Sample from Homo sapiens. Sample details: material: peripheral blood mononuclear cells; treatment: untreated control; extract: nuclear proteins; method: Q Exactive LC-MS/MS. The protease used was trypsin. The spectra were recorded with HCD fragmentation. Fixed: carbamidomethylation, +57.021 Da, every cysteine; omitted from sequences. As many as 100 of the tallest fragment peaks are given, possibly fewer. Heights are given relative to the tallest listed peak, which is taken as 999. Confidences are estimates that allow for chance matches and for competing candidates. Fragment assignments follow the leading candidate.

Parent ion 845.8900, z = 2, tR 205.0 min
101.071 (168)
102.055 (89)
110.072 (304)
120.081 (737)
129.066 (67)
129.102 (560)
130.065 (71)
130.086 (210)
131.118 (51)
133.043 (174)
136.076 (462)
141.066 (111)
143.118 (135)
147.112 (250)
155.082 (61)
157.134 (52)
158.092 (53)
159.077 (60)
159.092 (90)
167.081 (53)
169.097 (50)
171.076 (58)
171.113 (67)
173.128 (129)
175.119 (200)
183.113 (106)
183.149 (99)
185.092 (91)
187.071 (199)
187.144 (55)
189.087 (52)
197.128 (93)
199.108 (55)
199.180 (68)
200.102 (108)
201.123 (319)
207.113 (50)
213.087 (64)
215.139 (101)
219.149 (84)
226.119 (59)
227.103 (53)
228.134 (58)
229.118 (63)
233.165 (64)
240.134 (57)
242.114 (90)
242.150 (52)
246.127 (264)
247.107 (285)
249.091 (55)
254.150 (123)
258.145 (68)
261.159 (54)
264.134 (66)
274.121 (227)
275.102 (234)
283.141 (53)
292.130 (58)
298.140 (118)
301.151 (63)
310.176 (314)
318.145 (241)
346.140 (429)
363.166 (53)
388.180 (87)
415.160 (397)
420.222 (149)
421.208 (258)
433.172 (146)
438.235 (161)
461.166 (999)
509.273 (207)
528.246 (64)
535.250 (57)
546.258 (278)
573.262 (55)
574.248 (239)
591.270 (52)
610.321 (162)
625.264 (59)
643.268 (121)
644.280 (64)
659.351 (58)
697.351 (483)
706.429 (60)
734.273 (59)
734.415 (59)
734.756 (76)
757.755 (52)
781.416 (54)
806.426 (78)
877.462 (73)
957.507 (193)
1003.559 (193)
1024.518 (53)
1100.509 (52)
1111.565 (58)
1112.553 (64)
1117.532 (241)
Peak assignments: 461.166 = b(4); 120.081 = immonium F; 129.102 = y(1)-H2O; 697.351 = y(6); 136.076 = immonium Y; 346.140 = b(3); 201.123 = int DI-CO; 310.176 = y(2); 247.107 = a(2); 546.258 = a(5); 246.127 = int IC-CO; 421.208 = y(3)-NH3; 147.112 = y(1); 1117.532 = y(9); 318.145 = a(3); 574.248 = b(5); 275.102 = b(2); 274.121 = int IC; 130.086 = y(1)-NH3; 509.273 = y(4); 187.071 = int AD; 957.507 = y(8); 133.043 = immonium C(cam); 101.071 = immonium Q; 610.321 = y(5); 438.235 = y(3); 420.222 = y(3)-H2O; 433.172 = a(4); 200.102 = int AQ; 388.180 = int STAQ; 264.134 = int QY-CO; 233.165 = int LF-CO; 229.118 = int DI; 301.151 = int TAQ; 159.077 = int AD-CO; 734.273 = b(6); 171.076 = int ST-H2O; 292.130 = int QY; 261.159 = int LF; 283.141 = int TAQ-H2O; 363.166 = int AQY; 189.087 = int ST; 1100.509 = y(9)-NH3
Match: [Gln->pyro-Glu]-QYADICLFSTAQYK
Confidence: 0.99
PTMs: cyclisation to pyroglutamate on the N-terminus | Calculated mass: 1689.7709 Da | Precursor mass error: -3.2 ppm | Cleavages seen: 11 of 13 | Taxon: Homo sapiens | Order not shown by the fragments: Q1-Y2, L7-F8